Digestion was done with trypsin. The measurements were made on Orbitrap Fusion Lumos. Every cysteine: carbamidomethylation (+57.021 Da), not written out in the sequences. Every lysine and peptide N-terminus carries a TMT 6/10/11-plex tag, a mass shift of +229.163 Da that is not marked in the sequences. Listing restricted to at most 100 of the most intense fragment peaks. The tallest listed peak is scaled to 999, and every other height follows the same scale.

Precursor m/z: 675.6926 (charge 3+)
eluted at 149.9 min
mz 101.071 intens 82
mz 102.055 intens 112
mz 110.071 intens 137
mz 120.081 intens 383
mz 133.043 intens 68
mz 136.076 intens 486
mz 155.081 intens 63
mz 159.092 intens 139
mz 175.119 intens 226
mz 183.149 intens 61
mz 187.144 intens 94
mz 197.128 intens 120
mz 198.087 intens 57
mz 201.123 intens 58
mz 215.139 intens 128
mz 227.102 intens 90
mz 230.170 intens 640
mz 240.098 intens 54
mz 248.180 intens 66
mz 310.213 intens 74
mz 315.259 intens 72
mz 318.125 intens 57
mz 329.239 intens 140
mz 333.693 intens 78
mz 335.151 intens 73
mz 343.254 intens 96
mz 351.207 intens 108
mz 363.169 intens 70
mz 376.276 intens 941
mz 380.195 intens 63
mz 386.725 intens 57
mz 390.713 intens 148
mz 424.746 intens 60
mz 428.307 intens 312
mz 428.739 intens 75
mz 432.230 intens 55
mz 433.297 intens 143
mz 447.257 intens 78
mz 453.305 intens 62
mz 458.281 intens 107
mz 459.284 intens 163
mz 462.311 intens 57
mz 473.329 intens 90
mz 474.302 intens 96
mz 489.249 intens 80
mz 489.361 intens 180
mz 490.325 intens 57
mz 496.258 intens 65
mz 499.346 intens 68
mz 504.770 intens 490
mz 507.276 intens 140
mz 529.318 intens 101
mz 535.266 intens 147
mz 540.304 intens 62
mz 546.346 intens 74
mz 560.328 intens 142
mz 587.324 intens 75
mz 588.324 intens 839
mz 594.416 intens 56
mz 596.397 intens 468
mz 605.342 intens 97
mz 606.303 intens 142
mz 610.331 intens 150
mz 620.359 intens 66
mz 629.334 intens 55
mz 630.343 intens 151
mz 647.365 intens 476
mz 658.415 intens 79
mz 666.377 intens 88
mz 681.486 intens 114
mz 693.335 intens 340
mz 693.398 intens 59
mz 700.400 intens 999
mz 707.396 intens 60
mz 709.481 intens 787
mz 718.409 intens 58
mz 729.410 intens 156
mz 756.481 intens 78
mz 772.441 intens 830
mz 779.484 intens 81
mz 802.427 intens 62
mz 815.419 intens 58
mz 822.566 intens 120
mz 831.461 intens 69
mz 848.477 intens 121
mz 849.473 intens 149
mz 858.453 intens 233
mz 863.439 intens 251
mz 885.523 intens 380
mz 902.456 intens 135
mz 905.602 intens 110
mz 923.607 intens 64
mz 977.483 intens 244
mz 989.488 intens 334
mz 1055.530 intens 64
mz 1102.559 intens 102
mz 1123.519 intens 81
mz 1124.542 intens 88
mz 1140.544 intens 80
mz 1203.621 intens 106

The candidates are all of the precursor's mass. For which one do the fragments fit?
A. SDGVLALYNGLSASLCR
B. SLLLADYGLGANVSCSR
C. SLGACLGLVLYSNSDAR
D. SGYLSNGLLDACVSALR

Which one? A, SDGVLALYNGLSASLCR.

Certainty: confident, 99%
Interpreted peaks:
588.324  b4+
772.441  b6+
230.170  tag ion
136.076  Imm-Y
885.523  b7+
693.335  y6+
863.439  y8+
977.483  y9+
175.119  y1+
535.266  y4+
606.303  y5+
560.328  a4+
1123.519  y10-NH3+
1140.544  y10+
489.249  b3+
335.151  y2+
133.043  Imm-C(cam)
318.125  y2-NH3+
432.230  b2+